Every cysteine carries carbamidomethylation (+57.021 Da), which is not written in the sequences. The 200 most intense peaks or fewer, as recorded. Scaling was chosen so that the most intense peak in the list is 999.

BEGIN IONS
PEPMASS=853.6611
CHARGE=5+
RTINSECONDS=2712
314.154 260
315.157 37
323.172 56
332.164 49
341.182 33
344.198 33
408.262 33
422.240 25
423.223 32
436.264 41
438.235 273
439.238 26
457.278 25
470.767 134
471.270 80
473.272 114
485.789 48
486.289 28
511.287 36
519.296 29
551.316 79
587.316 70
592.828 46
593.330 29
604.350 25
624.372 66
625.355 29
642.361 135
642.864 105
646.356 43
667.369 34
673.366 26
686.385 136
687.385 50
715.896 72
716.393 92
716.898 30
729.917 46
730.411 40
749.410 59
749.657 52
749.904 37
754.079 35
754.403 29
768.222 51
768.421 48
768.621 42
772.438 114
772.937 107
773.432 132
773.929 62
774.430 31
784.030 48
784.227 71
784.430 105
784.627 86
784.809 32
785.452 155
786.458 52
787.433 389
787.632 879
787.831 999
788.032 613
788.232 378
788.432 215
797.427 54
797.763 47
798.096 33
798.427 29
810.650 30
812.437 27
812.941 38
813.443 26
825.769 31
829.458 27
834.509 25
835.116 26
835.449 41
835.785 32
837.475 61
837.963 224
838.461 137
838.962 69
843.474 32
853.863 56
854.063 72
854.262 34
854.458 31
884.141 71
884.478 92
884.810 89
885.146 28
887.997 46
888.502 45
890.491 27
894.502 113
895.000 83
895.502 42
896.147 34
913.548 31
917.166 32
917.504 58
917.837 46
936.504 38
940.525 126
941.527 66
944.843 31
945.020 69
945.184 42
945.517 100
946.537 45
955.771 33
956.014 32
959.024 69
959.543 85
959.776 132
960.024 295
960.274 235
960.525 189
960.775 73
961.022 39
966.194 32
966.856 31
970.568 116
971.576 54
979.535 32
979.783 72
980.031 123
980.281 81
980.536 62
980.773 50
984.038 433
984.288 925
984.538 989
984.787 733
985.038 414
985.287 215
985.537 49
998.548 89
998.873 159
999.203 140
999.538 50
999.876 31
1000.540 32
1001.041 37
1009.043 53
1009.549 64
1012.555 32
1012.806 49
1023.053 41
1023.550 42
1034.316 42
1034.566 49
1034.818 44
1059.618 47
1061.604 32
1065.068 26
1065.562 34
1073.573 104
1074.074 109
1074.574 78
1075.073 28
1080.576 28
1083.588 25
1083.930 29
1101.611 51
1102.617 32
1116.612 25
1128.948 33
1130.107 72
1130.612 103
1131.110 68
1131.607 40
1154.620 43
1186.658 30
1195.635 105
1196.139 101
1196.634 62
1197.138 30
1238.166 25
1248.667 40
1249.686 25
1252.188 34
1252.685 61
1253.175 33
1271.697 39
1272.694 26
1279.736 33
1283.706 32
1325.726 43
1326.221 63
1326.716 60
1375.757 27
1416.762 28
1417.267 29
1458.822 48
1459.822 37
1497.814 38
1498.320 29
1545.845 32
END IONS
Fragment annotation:
b3-H2O: 314.154
b3-H2O iso1: 315.157
b3: 332.164
int PFV: 344.198
int PPEV: 423.223
y8++: 457.278
y4: 473.272
y9++: 485.789
y9++ iso1: 486.289
y10++: 551.316
y5: 587.316
int PFVFL: 604.350
y6: 686.385
y6 iso1: 687.385
y13++: 729.917
b13-H2O++: 749.410
y7-NH3: 768.421
y14++: 773.432
y14++ iso1: 773.929
y14++ iso2: 774.430
y7: 785.452
y7 iso1: 786.458
y34^5: 787.433
y34^5 iso1: 787.632
y34^5 iso2: 787.831
y34^5 iso3: 788.032
y21+++: 797.427
y21+++ iso1: 797.763
y21+++ iso2: 798.096
y21+++ iso3: 798.427
y22+++: 835.116
y22+++ iso1: 835.449
y22+++ iso2: 835.785
y15++: 837.475
y23+++: 884.141
y23+++ iso1: 884.478
y23+++ iso2: 884.810
y23+++ iso3: 885.146
y16++: 887.997
y16++ iso1: 888.502
y8: 913.548
y24+++: 917.166
y24+++ iso1: 917.504
y24+++ iso2: 917.837
y17-NH3++: 936.504
y17++: 945.020
y17++ iso1: 945.517
y25+++: 966.194
y9: 970.568
y9 iso1: 971.576
y26+++: 998.548
y18++: 1009.043
y18++ iso1: 1009.549
y19-NH3++: 1065.068
y19-NH3++ iso1: 1065.562
y19++: 1073.573
y19++ iso1: 1074.074
y19++ iso2: 1074.574
y19++ iso3: 1075.073
y10-H2O: 1083.588
y10: 1101.611
y10 iso1: 1102.617
y20++: 1130.107
y20++ iso1: 1130.612
y20++ iso2: 1131.110
y20++ iso3: 1131.607
y21++: 1195.635
y21++ iso1: 1196.139
y21++ iso2: 1196.634
y21++ iso3: 1197.138
y11: 1248.667
y22++: 1252.188
y22++ iso1: 1252.685
b11: 1271.697
b11 iso1: 1272.694
y23++: 1325.726
y23++ iso1: 1326.221
y23++ iso2: 1326.716
y13: 1458.822
y13 iso1: 1459.822
b13-H2O: 1497.814
y14: 1545.845
Candidate: MSIPPEVKFNKPFVFLMIEQNTKSPLFMGKVVNPTQK
Estimated confidence: very strong, 99%
Other possibilities: none close
Theoretical neutral mass: 4263.2662 Da | Precursor error: +0.7 ppm | Protein match: Alpha-1-antitrypsin (SERPINA1, P01009) | Observed mass: 4263.269 Da | Order not fixed by the main ion series: M1-I3, P4-K11, P25-L26, P34-K37

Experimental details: Sampled organism(s): Homo sapiens. The study asks whether peptides from dietary cow's milk proteins pass into human breast milk. Breast milk from mothers drinking a cup of bovine milk daily was compared, in blinded assays, with milk from mothers on a strict dairy-free diet, using LC-MS/MS peptide identification alongside Western blot and ELISA. Sample conditions: material: breast milk. Frag. method: HCD.